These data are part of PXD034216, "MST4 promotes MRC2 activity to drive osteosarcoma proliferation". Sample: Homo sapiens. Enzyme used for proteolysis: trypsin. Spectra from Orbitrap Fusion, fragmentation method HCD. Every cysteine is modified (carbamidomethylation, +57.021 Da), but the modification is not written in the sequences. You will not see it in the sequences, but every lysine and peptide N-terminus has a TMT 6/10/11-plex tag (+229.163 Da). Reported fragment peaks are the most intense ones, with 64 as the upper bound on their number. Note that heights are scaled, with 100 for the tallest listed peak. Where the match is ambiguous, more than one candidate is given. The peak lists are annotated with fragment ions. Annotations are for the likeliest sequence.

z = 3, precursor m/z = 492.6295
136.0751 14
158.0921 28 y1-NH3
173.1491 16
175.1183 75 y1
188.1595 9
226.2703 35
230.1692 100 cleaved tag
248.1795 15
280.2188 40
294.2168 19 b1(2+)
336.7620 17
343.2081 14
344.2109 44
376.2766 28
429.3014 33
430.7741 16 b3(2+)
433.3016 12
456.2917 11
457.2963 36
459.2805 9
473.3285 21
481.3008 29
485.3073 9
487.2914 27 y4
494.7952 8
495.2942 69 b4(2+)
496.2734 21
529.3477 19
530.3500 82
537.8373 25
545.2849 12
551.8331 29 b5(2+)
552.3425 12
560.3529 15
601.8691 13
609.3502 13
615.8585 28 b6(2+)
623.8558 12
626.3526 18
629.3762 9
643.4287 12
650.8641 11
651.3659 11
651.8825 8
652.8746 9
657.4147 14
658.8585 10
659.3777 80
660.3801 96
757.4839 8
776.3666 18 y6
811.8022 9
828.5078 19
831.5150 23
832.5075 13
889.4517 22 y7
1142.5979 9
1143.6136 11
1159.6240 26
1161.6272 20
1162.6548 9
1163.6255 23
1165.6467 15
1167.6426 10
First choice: KICELQAR (very high)
Bonds covered: 7 of 7
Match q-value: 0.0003
Species: Homo sapiens
Observed mass: 1474.867 Da